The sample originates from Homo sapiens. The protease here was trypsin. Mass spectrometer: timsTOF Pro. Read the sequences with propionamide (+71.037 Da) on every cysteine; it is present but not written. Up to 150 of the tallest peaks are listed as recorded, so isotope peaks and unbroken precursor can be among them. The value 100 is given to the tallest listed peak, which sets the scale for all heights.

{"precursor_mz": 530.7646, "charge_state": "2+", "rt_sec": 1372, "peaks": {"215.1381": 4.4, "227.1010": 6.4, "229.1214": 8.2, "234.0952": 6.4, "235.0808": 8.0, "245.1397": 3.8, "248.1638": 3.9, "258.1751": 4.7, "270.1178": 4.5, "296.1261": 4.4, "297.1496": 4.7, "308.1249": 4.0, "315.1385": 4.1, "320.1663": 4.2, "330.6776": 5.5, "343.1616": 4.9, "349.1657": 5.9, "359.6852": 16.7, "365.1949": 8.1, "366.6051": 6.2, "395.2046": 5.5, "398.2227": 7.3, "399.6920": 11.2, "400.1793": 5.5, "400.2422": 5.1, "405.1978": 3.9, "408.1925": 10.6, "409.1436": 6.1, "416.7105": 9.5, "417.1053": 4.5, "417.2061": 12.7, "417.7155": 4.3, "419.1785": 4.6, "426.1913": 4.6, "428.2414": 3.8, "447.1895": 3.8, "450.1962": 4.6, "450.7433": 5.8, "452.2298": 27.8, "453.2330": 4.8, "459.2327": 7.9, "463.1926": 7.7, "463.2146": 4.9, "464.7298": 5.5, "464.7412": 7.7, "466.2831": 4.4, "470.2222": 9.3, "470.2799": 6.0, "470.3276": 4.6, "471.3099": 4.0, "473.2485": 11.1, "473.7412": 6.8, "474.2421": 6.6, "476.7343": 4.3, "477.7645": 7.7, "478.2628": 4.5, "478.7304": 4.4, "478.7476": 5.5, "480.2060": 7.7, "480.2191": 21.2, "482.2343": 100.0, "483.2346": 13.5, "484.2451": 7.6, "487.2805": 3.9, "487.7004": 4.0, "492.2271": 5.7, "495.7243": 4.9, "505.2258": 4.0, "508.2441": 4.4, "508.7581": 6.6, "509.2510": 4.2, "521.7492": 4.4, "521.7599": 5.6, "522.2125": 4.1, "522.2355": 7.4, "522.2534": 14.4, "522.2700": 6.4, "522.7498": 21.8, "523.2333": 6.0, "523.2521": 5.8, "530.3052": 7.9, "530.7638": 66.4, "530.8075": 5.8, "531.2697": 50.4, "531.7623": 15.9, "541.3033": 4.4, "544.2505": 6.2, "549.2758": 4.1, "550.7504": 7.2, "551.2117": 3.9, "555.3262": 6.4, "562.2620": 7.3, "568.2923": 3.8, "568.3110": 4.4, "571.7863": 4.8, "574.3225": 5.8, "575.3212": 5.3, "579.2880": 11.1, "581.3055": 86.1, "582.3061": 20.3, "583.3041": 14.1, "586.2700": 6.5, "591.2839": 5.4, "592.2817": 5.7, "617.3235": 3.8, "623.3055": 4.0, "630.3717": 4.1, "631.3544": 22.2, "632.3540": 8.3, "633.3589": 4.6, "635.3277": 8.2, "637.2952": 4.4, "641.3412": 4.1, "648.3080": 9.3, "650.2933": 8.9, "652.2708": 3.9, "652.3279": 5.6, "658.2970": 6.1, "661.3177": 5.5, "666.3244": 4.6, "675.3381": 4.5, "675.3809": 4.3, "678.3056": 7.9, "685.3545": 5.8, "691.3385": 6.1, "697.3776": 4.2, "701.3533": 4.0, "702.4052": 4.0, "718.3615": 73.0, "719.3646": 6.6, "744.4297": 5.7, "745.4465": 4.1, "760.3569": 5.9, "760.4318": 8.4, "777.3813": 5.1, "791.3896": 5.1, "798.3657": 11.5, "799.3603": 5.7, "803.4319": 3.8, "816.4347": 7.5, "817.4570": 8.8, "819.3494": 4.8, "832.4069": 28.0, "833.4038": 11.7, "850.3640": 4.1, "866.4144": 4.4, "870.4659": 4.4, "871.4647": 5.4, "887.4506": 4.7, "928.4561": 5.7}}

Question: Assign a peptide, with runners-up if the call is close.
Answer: N(+0.98)LNHVSYGR, probability 0.95

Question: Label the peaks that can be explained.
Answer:
- 482.2343: y4
- 581.3055: y5
- 718.3615: y6
- 530.7638: prec++
- 531.2697: prec++ iso1
- 832.4069: y7
- 480.2191: b4
- 582.3061: y5 iso1
- 359.6852: y6++
- 522.2534: prec-NH3++
- 583.3041: y5 iso2
- 483.2346: y4 iso1
- 833.4038: y7 iso1
- 579.2880: b5
- 473.2485: y8++
- 408.1925: y7-NH3++
- 416.7105: y7++
- 648.3080: b6-H2O
- 229.1214: b2
- 365.1949: int LNH
- 463.1926: b4-NH3
- 562.2620: b5-NH3
- 719.3646: y6 iso1
- 928.4561: y8-NH3
- 521.7599: prec-H2O++
- 395.2046: y3
- 464.7298: y8-NH3++
- 343.1616: b3
- 666.3244: b6
- 308.1249: int SYG

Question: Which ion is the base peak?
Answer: That's y4 at m/z 482.2343, in other words the last 4 residues (SYGR), charge 1+.

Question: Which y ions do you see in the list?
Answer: y3, y4, y5, y6, y7 and y8.

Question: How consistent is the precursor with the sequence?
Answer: The calculated m/z equals 530.7622; accordingly, the error equals +4.6 ppm.

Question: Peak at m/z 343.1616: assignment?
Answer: Peak at m/z 343.1616, assigned b3: the first 3 residues (NLN), charge 1+.